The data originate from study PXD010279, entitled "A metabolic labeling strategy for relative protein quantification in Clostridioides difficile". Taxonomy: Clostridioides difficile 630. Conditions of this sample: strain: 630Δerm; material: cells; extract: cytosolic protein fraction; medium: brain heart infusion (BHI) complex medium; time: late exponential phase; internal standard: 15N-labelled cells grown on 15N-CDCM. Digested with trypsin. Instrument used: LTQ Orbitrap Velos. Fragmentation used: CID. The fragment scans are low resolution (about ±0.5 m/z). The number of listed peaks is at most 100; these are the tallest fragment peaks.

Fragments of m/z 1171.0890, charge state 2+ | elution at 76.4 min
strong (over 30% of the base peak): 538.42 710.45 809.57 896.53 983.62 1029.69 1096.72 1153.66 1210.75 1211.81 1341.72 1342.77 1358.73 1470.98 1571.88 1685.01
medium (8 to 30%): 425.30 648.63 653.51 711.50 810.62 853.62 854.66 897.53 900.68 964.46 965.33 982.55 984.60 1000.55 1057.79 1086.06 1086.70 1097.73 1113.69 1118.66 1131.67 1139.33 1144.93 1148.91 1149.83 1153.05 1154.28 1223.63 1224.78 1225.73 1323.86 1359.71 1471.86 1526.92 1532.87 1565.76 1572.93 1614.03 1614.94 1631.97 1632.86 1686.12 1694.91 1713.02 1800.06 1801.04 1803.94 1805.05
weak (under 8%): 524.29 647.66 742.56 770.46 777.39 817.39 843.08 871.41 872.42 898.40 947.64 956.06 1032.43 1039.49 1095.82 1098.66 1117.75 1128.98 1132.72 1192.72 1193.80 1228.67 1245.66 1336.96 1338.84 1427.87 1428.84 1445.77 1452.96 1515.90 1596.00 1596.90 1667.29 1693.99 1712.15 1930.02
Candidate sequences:
- GLLEEDLTEMNLSSVGDIIHR 99%
Mods: none; Precursor mass error: +0.1 ppm; Bond coverage: 17 of 20; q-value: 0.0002; Species: Clostridioides difficile
Identified fragments:
m/z 425.30: y3+
m/z 524.29: b5-H2O+
m/z 538.42: y4+
m/z 653.51: y5+
m/z 710.45: y6+
m/z 711.50: y6+ 13C
m/z 742.56: a7+
m/z 770.46: b7+
m/z 809.57: y7+
m/z 810.62: y7+ 13C
m/z 843.08: y15++
m/z 853.62: b8-H2O+
m/z 871.41: b8+
m/z 896.53: y8+
m/z 897.53: y8+ 13C
m/z 900.68: y16++
m/z 956.06: y17-H2O++
m/z 965.33: y17++
m/z 982.55: b9-H2O+
m/z 983.62: y9+
m/z 984.60: y9+ 13C
m/z 1000.55: b9+
m/z 1029.69: y18++
m/z 1086.06: y19++
m/z 1096.72: y10+
m/z 1097.73: y10+ 13C
m/z 1113.69: b10-H2O+
m/z 1131.67: b10+
m/z 1132.72: b10+ 13C
m/z 1192.72: y11-H2O+
m/z 1193.80: y11-NH3+
m/z 1210.75: y11+
m/z 1211.81: y11+ 13C
m/z 1228.67: b11-NH3+
m/z 1245.66: b11+
m/z 1323.86: y12-H2O+
m/z 1341.72: y12+
m/z 1342.77: y12+ 13C
m/z 1358.73: b12+
m/z 1359.71: b12+ 13C
m/z 1427.87: b13-H2O+
m/z 1428.84: b13-NH3+
m/z 1445.77: b13+
m/z 1452.96: y13-H2O+
m/z 1470.98: y13+
m/z 1471.86: y13+ 13C
m/z 1515.90: b14-NH3+
m/z 1532.87: b14+
m/z 1571.88: y14+
m/z 1572.93: y14+ 13C
m/z 1631.97: b15+
m/z 1632.86: b15+ 13C
m/z 1685.01: y15+
m/z 1686.12: y15+ 13C
m/z 1800.06: y16+
m/z 1801.04: y16+ 13C
m/z 1803.94: b17+
m/z 1805.05: b17+ 13C